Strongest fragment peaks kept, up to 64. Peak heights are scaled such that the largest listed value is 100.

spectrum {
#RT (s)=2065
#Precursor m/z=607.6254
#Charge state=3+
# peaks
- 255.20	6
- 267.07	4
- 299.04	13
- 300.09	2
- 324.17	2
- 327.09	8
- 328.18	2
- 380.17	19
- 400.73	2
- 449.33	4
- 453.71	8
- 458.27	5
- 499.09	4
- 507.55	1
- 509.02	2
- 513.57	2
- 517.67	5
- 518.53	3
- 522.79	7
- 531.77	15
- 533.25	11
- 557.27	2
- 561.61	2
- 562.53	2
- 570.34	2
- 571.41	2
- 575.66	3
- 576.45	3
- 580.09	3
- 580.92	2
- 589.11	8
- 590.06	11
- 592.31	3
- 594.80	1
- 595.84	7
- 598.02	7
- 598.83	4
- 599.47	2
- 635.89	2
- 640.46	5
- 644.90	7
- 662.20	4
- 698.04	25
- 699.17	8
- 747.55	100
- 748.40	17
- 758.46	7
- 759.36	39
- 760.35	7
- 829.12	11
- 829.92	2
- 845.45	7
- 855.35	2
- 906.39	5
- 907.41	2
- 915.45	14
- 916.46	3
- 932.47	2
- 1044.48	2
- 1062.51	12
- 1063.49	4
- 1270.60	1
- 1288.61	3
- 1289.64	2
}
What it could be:
1) RAATVAETDFPEPM(ox)NR (99%)
PTMs: oxidation on M14
Theoretical neutral mass: 1819.8523 Da
Explained intensity: 39%
Backbone bonds with an ion: 7 of 15
Annotated peaks:
y4++: 267.07
b3: 299.04
y6++: 380.17
b8++: 400.73
y7++: 453.71
b9++: 458.27
b10-H2O++: 522.79
b10++: 531.77
y4: 533.25
b6: 570.34
b12++: 644.90
y5: 662.20
y6: 759.36
y6 13C: 760.35
y7: 906.39
y7 13C: 907.41
b9: 915.45
b9 13C: 916.46
b10: 1062.51
b10 13C: 1063.49
b12: 1288.61
b12 13C: 1289.64

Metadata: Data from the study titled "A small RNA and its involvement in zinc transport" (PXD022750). Source organism: Haloferax volcanii. Experimental condition: strain: H66; genotype: wild type; material: cells; extract: cytosolic fraction; medium: Hv-Ca medium with uracil; time: exponential phase (OD650 0.6-0.74). Protease for the digest: trypsin. Instrument: LTQ Orbitrap Velos; fragmentation: CID. Fragment masses are of low resolution, good to about 0.5 m/z.